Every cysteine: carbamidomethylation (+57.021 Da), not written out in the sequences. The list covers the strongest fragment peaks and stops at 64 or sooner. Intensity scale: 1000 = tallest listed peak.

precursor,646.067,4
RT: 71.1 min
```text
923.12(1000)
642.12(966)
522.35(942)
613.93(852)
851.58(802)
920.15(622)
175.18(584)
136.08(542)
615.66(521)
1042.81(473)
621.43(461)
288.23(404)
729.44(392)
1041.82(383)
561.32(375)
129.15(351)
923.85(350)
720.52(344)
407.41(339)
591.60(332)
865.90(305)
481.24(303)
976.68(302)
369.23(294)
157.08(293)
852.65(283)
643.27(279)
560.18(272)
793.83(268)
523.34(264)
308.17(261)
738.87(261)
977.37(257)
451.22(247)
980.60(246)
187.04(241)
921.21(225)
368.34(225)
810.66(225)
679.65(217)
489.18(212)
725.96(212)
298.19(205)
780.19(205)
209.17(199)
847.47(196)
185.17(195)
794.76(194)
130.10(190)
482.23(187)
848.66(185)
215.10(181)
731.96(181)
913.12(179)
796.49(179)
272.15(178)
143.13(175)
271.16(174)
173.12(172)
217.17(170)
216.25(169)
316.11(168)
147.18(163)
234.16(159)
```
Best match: QDAAIMLHDEHRDVDDVVAYLR
Certainty: 99%
Calculated mass: 2580.2391 Da
Share of listed intensity explained: 40%
Fragment assignments:
  522.35 y4
  613.93 y15^3
  851.58 y14^2
  920.15 y15^2
  175.18 y1
  136.08 imm(Y)
  621.43 y5
  288.23 y2
  729.44 y12^2
  1041.82 y17^2
  720.52 y6
  481.24 b5-H2O
  976.68 y16^2
  369.23 b4-NH3
  793.83 y13^2
  523.34 y4 M+1
  451.22 y3
  298.19 b3-NH3

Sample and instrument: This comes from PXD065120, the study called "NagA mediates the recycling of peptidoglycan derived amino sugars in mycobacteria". Sample: Mycolicibacterium smegmatis. Proteolytic enzyme: trypsin. Recorded on Orbitrap Fusion. The fragment scans are low resolution (about ±0.5 m/z).